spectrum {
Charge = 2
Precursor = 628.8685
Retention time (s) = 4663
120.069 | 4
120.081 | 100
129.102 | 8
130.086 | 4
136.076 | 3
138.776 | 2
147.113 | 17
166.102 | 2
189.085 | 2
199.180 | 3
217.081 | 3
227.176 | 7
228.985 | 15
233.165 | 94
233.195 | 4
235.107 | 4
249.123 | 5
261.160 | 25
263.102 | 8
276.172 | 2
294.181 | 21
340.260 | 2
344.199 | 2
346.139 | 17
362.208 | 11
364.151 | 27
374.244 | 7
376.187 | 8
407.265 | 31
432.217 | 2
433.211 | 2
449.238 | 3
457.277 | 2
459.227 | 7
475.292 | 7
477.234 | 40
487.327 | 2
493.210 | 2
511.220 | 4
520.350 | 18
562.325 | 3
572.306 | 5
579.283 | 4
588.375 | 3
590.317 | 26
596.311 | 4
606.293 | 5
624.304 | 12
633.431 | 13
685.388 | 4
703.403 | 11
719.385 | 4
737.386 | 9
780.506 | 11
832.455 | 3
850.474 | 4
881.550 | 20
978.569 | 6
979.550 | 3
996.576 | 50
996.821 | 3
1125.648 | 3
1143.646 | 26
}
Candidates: {"IFDTFLILFK": "very high, 99%"}
Modified residues: none
Elemental formula: C65H97N11O14
Intensity explained: 86%
Bond coverage: 9 of 9
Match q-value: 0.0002
Precursor neutral mass: 1255.722 Da
Order not shown by the fragments: none
Ion assignments: imm F (120.081), a2 (233.165), y8 (996.576), b4 (477.234), y3 (407.265), internal-FDT (364.151), y9 (1143.646), b2 (261.160), y2 (294.181), y7 (881.550), y4 (520.350), y1 (147.113), internal-FDT-H2O (346.139), y5 (633.431), b5 (624.304), y6 (780.506), internal-TFL (362.208), b6 (737.386), b3 (376.187), y1-H2O (129.102), internal-FD (263.102), internal-FLI (374.244), internal-TFLI (475.292), b4-H2O (459.227), internal-LI (227.176), y8-H2O (978.569), b5-H2O (606.293), internal-TF (249.123), a5 (596.311), internal-FD-CO (235.107), internal-FDTF (511.220), y1-NH3 (130.086), b7 (850.474), internal-DT (217.081), b7-H2O (832.455), y8-NH3 (979.550), a4 (449.238), internal-LI-CO (199.180), internal-TFL-H2O (344.199), internal-LIL (340.260), y2-H2O (276.172), internal-FLIL (487.327), internal-DT-CO (189.085)

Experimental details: The proteins were cleaved with trypsin. The measurements used Orbitrap Exploris 480 as the mass spectrometer and HCD for fragmentation.